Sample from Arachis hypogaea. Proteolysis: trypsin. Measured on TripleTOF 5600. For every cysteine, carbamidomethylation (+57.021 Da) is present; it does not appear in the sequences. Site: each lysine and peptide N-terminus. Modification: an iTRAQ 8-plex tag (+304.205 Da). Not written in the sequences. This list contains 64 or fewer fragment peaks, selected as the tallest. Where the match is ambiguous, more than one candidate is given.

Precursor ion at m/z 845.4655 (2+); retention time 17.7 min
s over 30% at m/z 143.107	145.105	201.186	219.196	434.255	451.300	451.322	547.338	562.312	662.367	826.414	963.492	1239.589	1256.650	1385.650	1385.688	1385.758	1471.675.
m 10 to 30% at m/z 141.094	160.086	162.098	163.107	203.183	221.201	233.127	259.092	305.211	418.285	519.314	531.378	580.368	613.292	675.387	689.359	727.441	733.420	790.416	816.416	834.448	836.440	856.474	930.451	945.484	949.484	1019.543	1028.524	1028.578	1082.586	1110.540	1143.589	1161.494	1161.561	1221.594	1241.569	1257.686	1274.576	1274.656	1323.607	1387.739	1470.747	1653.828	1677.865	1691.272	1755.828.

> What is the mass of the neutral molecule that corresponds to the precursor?
In daltons, 1688.916, from (m/z − 1.00728) × 2.

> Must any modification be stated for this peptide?
No, none.

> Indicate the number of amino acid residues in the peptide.
Residues: 9.

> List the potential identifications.
ELDATEFEK
Confidence: 99%
Competing matches: n/a

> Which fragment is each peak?
whole tag at 305.21, b1 at 434.26, y1 at 451.32, b2 at 547.34, y2 at 580.37, b3 at 662.37, y3 at 727.44, b5 at 834.45, precursor-H2O^2 at 836.44, y4 at 856.47, b6-H2O at 945.48, b6 at 963.49, b7 at 1110.54, y7 at 1143.59, b8-H2O at 1221.59, b8 at 1239.59, y8 at 1256.65

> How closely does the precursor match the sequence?
That is an error of +4.9 ppm, since the calculated m/z is 845.4614.

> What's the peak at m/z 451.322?
m/z 451.322 is y1: the last residue (K), charge 1+.